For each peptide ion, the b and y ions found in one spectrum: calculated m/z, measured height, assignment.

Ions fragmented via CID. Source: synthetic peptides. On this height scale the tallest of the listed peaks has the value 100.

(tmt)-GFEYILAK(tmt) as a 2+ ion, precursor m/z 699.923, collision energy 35
287.192 12 b1
337.244 9 y4^2+
376.276 80 y1
434.260 26 b2
447.313 67 y2
483.297 1 y6^2+
560.397 87 y3
563.303 100 b3
673.481 61 y4
726.366 71 b4
836.544 81 y5
839.450 84 b5
952.534 67 b6
965.587 31 y6
1023.571 49 b7
1112.655 13 y7

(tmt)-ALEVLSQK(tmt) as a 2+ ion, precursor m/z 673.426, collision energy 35
301.207 36 b1
376.276 38 y1
414.291 31 b2
504.334 25 y2
543.334 100 b3
591.366 88 y3
642.402 80 b4
704.450 71 y4
755.486 58 b5
803.519 66 y5
842.518 24 b6
932.561 49 y6
970.577 12 b7
1045.646 39 y7

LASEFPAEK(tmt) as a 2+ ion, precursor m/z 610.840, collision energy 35
272.160 1 b3
337.208 7 y4^2+
376.276 10 y1
401.203 4 b4
410.742 8 y5^2+
475.263 1 y6^2+
505.318 5 y2
518.779 9 y7^2+
548.271 26 b5
554.298 3 y8^2+
576.355 6 y3
645.324 3 b6
673.408 100 y4
716.361 2 b7
820.477 14 y5
845.404 3 b8
949.519 1 y6
1036.551 1 y7

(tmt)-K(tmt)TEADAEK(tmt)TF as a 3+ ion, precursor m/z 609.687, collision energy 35
294.218 3 b1^2+
344.742 3 b2^2+
409.263 25 b3^2+
444.781 6 b4^2+
502.295 100 b5^2+
537.813 7 b6^2+
587.428 2 b1
602.335 8 b7^2+
624.392 8 y3
753.434 9 y4
780.964 2 b8^2+
817.518 2 b3
824.472 34 y5
939.498 5 y6
1003.582 3 b5
1010.536 6 y7
1203.662 1 b7
1240.626 1 y9

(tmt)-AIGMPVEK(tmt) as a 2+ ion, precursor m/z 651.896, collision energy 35
301.207 34 b1
351.223 2 y4^2+
376.276 36 y1
414.291 27 b2
416.744 1 y5^2+
445.254 1 y6^2+
471.313 31 b3
501.796 1 y7^2+
505.318 13 y2
602.353 72 b4
604.387 10 y3
699.406 2 b5
701.440 100 y4
798.474 8 b6
832.480 19 y5
889.501 48 y6
927.517 20 b7
1002.586 25 y7

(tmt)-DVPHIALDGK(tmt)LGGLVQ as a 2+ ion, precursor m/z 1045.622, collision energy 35
345.197 17 b1
416.250 8 y4
444.266 22 b2
541.318 2 b3
650.395 3 y11^2+
678.377 18 b4
752.948 14 b10^2+
775.467 4 y13^2+
791.461 22 b5
809.490 16 b11^2+
823.993 8 y14^2+
838.001 8 b12^2+
862.498 13 b6
866.512 16 b13^2+
873.527 9 y15^2+
923.054 57 b14^2+
943.614 3 y7
972.588 100 b15^2+
975.582 12 b7
1000.635 78 y8
1090.609 69 b8
1115.662 14 y9
1147.631 2 b9
1228.746 11 y10
1299.783 28 y11
1412.867 6 y12
1504.889 2 b10
1549.926 4 y13
1646.979 23 y14
1746.047 5 y15

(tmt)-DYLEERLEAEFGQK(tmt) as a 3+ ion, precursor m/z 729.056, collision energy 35
345.197 19 b1
376.276 25 y1
504.334 14 y2
508.260 19 b2
518.269 21 b6^2+
519.277 3 y7^2+
561.356 37 y3
574.811 9 b7^2+
575.819 1 y8^2+
621.345 35 b3
639.332 48 b8^2+
653.869 40 y9^2+
674.851 14 b9^2+
708.424 67 y4
718.391 100 y10^2+
739.372 32 b10^2+
750.387 84 b4
782.912 9 y11^2+
812.906 14 b11^2+
837.467 17 y5
839.454 17 y12^2+
841.417 12 b12^2+
879.430 22 b5
905.446 20 b13^2+
908.504 38 y6
920.986 79 y13^2+
1035.531 3 b6
1037.547 10 y7
1148.615 2 b7
1150.631 15 y8
1277.657 4 b8
1348.695 1 b9
1477.737 3 b10
1624.806 2 b11

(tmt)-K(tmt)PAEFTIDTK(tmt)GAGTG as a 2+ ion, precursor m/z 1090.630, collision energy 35
587.428 82 b1
680.897 3 b8^2+
684.481 2 b2
713.375 1 y12^2+
719.425 10 y6
731.421 1 b9^2+
755.518 5 b3
797.420 2 y14^2+
820.473 100 y7
884.561 21 b4
910.050 34 b10^2+
935.500 18 y8
938.561 33 b11^2+
974.080 46 b12^2+
1002.590 14 b13^2+
1031.629 16 b5
1048.584 8 y9
1053.114 11 b14^2+
1132.677 8 b6
1149.631 7 y10
1245.761 10 b7
1296.700 11 y11
1360.788 93 b8
1425.742 4 y12
1461.835 3 b9
1496.779 1 y13
1593.832 75 y14

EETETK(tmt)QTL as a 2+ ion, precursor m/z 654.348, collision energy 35
233.150 21 y2
259.092 2 b2
360.140 6 b3
361.208 23 y3
410.260 4 y5^2+
474.248 12 b6^2+
474.782 12 y6^2+
489.183 13 b4
525.306 52 y7^2+
538.277 38 b7^2+
588.801 100 b8^2+
589.827 65 y8^2+
590.230 21 b5
718.466 33 y4
819.514 38 y5
947.488 69 b6
948.556 38 y6
1049.604 12 y7
1075.547 29 b7

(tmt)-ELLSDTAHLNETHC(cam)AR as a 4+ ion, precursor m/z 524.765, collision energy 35
175.119 10 y1
203.597 3 y3^2+
246.156 5 y2
258.450 2 y6^3+
272.126 25 y4^2+
296.464 3 y7^3+
322.650 67 y5^2+
334.159 3 y8^3+
359.213 14 b1
379.845 43 y9^3+
387.172 8 y6^2+
403.524 23 y10^3+
406.187 72 y3
437.207 87 y11^3+
472.297 62 b2
475.549 30 y12^3+
500.735 44 y8^2+
504.560 51 y13^3+
542.255 3 y14^3+
543.246 43 y4
548.795 33 b8^2+
564.291 19 b13^3+
569.265 84 y9^2+
579.949 8 y15^3+
585.381 55 b3
604.783 38 y10^2+
605.337 29 b9^2+
617.635 36 b14^3+
641.314 17 b15^3+
644.293 20 y5
655.307 26 y11^2+
662.359 27 b10^2+
672.413 23 b4
712.820 33 y12^2+
726.880 100 b11^2+
756.336 44 y13^2+
773.336 4 y6
777.404 21 b12^2+
787.440 39 b5
812.878 2 y14^2+
845.934 1 b13^2+
869.420 3 y15^2+
887.379 8 y7
888.488 9 b6
959.525 9 b7
1000.463 3 y8